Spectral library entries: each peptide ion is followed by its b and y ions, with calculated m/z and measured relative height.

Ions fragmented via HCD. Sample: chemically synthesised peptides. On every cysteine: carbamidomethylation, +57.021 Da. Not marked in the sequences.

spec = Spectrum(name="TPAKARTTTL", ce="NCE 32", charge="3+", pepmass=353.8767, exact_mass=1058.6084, mz=[132.102, 199.108, 233.150, 270.145, 313.193, 334.197, 363.716, 395.743, 398.240, 414.240, 431.261, 464.764, 479.788, 591.346, 625.378, 662.383, 726.426, 790.478, 827.473, 861.515], intensity=[1000, 340, 120, 80, 80, 50, 230, 60, 30, 410, 60, 30, 120, 70, 40, 400, 70, 370, 90, 430], ann=["y1", "b2", "y2", "b3", "b6++", "y3", "b7++", "y7++", "b4", "b8++", "y8++", "b9++", "y9++", "y5", "b6", "y6", "b7", "y7", "b8", "y8"])

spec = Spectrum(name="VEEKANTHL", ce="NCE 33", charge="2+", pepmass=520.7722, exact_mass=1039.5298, mz=[132.102, 229.118, 269.161, 342.195, 358.161, 370.208, 406.717, 455.225, 471.238, 484.251, 555.289, 557.293, 671.336, 683.383, 772.384, 812.426, 941.469], intensity=[50, 980, 500, 150, 80, 190, 530, 400, 340, 240, 820, 60, 60, 630, 220, 1000, 410], ann=["y1", "b2", "y2", "y6++", "b3", "y3", "y7++", "b8++", "y8++", "y4", "y5", "b5", "b6", "y6", "b7", "y7", "y8"])

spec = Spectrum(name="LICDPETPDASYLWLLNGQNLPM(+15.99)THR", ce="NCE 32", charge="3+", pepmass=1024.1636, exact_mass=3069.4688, mz=[175.119, 227.175, 312.178, 329.160, 387.206, 413.226, 502.233, 535.264, 560.261, 592.285, 648.828, 657.314, 705.370, 728.328, 770.398, 798.409, 829.376, 854.951, 884.441, 936.483, 979.999, 1012.499, 1015.517, 1069.521, 1073.031, 1121.557, 1172.081, 1183.564, 1199.525, 1236.602, 1285.129, 1296.648, 1342.642, 1362.588, 1409.732, 1475.672, 1595.811, 1708.895, 1871.958], intensity=[240, 600, 150, 90, 260, 110, 240, 30, 50, 50, 30, 1000, 50, 50, 160, 40, 120, 30, 170, 20, 20, 80, 70, 300, 20, 390, 100, 400, 20, 40, 310, 340, 30, 30, 220, 60, 180, 50, 20], ann=["y1", "b2", "y2", "y5++", "b3", "y3", "b4", "y9++", "y4", "y10++", "y11++", "y5", "y12++", "b6", "y6", "y13++", "b7", "y14++", "y7", "y15++", "y16++", "y8", "y17++", "y9", "y18++", "y19++", "y20++", "y10", "b11", "y21++", "y22++", "y11", "y23++", "b12", "y12", "b13", "y13", "y14", "y15"])

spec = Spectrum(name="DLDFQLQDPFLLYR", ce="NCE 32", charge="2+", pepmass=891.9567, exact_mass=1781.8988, mz=[175.119, 229.118, 338.182, 344.145, 451.266, 491.214, 564.350, 619.272, 732.356, 808.472, 923.499, 1051.557, 1164.641, 1292.700, 1439.768, 1554.795], intensity=[90, 190, 140, 410, 130, 60, 40, 60, 50, 1000, 250, 350, 360, 150, 30, 20], ann=["y1", "b2", "y2", "b3", "y3", "b4", "y4", "b5", "b6", "y6", "y7", "y8", "y9", "y10", "y11", "y12"])

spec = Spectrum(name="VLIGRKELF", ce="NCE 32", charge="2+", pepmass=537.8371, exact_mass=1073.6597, mz=[166.086, 213.160, 279.170, 375.219, 398.756, 431.761, 455.298, 488.303, 539.366, 667.461, 692.409, 749.430, 796.504, 862.515, 909.588, 975.599], intensity=[100, 340, 50, 10, 60, 320, 100, 370, 10, 40, 20, 450, 130, 1000, 30, 170], ann=["y1", "b2", "y2", "y6++", "b7++", "y7++", "b8++", "y8++", "b5", "b6", "y5", "y6", "b7", "y7", "b8", "y8"])

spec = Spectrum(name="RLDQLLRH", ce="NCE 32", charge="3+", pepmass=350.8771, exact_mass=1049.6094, mz=[156.077, 213.135, 269.677, 270.192, 312.178, 385.219, 425.262, 513.278, 538.346, 626.362, 739.446], intensity=[360, 30, 20, 300, 220, 1000, 550, 390, 130, 40, 20], ann=["y1", "y3++", "y4++", "b2", "y2", "b3", "y3", "b4", "y4", "b5", "b6"])

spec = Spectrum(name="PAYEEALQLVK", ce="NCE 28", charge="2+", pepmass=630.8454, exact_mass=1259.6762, mz=[147.113, 169.097, 246.181, 332.160, 359.265, 461.203, 487.324, 546.800, 590.246, 600.408, 661.283, 671.445, 774.367, 800.488, 902.425, 929.530, 1015.509, 1092.594, 1114.578, 1163.631], intensity=[280, 710, 240, 220, 170, 210, 120, 50, 150, 140, 190, 230, 160, 350, 330, 410, 230, 1000, 120, 460], ann=["y1", "b2", "y2", "b3", "y3", "b4", "y4", "y9++", "b5", "y5", "b6", "y6", "b7", "y7", "b8", "y8", "b9", "y9", "b10", "y10"])

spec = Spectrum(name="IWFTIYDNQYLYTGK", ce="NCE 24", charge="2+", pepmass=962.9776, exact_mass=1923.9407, mz=[147.113, 204.134, 300.171, 305.182, 447.239, 468.245, 548.287, 581.329, 661.371, 689.338, 744.393, 813.396, 824.434, 872.451, 906.436, 939.461, 986.494, 1101.521, 1181.563, 1264.584, 1344.626, 1377.668, 1457.710, 1478.716, 1625.785], intensity=[30, 140, 680, 250, 150, 270, 240, 120, 90, 20, 100, 90, 50, 70, 70, 10, 130, 330, 30, 1000, 30, 200, 20, 230, 200], ann=["y1", "y2", "b2", "y3", "b3", "y4", "b4", "y5", "b5", "y11++", "y6", "y13++", "b6", "y7", "y14++", "b7", "y8", "y9", "b9", "y10", "b10", "y11", "b11", "y12", "y13"])

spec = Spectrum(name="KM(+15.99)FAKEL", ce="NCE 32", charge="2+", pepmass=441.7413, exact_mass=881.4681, mz=[132.102, 261.145, 276.138, 376.194, 389.239, 423.206, 460.277, 494.243, 607.345, 622.338, 751.381, 754.380], intensity=[1000, 200, 320, 600, 640, 120, 360, 920, 480, 400, 80, 400], ann=["y1", "y2", "b2", "b6++", "y3", "b3", "y4", "b4", "y5", "b5", "b6", "y6"])

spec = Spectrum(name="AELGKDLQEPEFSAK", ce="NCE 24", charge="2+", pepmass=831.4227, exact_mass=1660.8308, mz=[147.113, 201.087, 218.150, 305.182, 314.171, 371.193, 452.250, 499.287, 605.801, 614.314, 646.330, 674.841, 678.346, 679.335, 727.398, 731.383, 795.904, 807.388, 855.457, 935.447, 984.500, 1048.531, 1163.558, 1210.595, 1291.653, 1348.674, 1357.663, 1515.733], intensity=[130, 130, 160, 220, 150, 130, 190, 170, 100, 240, 160, 380, 840, 180, 220, 1000, 100, 280, 210, 270, 500, 220, 670, 130, 80, 170, 140, 100], ann=["y1", "b2", "y2", "y3", "b3", "b4", "y4", "b5", "b11++", "b6", "y11++", "y12++", "y6", "b12++", "b7", "y13++", "y14++", "y7", "b8", "y8", "b9", "y9", "y10", "b11", "y11", "y12", "b12", "b14"])

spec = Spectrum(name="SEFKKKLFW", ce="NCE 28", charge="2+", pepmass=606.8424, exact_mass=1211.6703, mz=[205.097, 217.082, 352.166, 364.150, 425.271, 431.263, 465.250, 492.245, 498.805, 504.797, 563.326, 593.345, 620.340, 721.440, 748.435, 849.535, 861.519, 996.603, 1008.588], intensity=[350, 400, 360, 70, 40, 30, 20, 20, 980, 1000, 80, 140, 90, 280, 90, 180, 210, 160, 200], ann=["y1", "b2", "y2", "b3", "y6++", "b7++", "y3", "b4", "y7++", "b8++", "y8++", "y4", "b5", "y5", "b6", "y6", "b7", "y7", "b8"])

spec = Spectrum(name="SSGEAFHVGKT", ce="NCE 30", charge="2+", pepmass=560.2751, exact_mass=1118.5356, mz=[120.066, 175.071, 232.093, 248.160, 305.182, 361.135, 380.211, 404.250, 432.173, 444.732, 473.243, 500.746, 516.759, 541.309, 579.241, 688.378, 716.300, 759.415, 815.368, 872.390, 888.457, 945.479, 1032.511], intensity=[340, 910, 140, 180, 580, 290, 90, 420, 120, 80, 860, 190, 750, 530, 80, 450, 330, 800, 350, 150, 220, 1000, 80], ann=["y1", "b2", "b3", "y2", "y3", "b4", "y7++", "y4", "b5", "y8++", "y9++", "b10++", "y10++", "y5", "b6", "y6", "b7", "y7", "b8", "b9", "y8", "y9", "y10"])

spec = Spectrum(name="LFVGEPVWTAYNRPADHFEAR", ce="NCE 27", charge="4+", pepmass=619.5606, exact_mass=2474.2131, mz=[246.156, 261.160, 330.167, 360.228, 417.250, 516.583, 522.267, 546.292, 578.610, 606.797, 611.632, 643.345, 643.983, 659.326, 686.998, 688.329, 706.005, 723.847, 739.027, 742.413, 774.371, 788.050, 867.411, 916.945, 942.443, 965.471, 1029.993, 1058.503], intensity=[40, 460, 10, 40, 10, 20, 10, 40, 60, 40, 10, 10, 1000, 80, 20, 130, 90, 200, 160, 20, 360, 20, 500, 80, 10, 330, 10, 90], ann=["y2", "b2", "y5++", "b3", "b4", "y13+++", "y4", "b5", "y14+++", "y10++", "y15+++", "b6", "y16+++", "y5", "y17+++", "y11++", "y18+++", "y12++", "y19+++", "b7", "y13++", "y20+++", "y14++", "y15++", "y8", "y16++", "y17++", "y18++"])